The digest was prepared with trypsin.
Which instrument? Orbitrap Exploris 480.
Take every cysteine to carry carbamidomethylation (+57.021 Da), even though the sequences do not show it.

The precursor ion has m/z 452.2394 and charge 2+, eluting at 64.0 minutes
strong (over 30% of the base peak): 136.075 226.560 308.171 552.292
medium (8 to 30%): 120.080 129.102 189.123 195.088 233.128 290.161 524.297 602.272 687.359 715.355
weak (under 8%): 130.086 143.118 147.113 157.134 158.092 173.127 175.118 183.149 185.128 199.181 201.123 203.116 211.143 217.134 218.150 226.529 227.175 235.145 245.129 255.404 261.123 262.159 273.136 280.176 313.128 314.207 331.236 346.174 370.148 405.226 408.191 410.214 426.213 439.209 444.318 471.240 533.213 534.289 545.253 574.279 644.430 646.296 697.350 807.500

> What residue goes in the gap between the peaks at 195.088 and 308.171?
The spacing of 113.083 matches leucine or isoleucine (L/I), whose residue mass is 113.084.

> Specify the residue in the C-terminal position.
That is alanine (A).

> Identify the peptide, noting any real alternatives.
1) HGIPFYVA (probable, 95%)

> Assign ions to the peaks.
189.123 = y2 +VA | 195.088 = b2 +HG | 308.171 = b3 +I | 405.226 = b4 +P | 203.116 = b4++ | 552.292 = b5 +F | 715.355 = b6 +Y | 290.161 = b3-H2O | 697.350 = b6-H2O | 280.176 = a3 | 524.297 = a5 | 687.359 = a6 | 183.149 = internal-IP-CO | 211.143 = internal-IP | 217.134 = internal-PF-CO | 245.129 = internal-PF | 408.191 = internal-PFY | 120.080 = imm(F) | 136.075 = imm(Y)

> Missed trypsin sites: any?
None were missed.

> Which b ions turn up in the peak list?
b2, b3, b4, b5 and b6.

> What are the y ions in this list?
y2.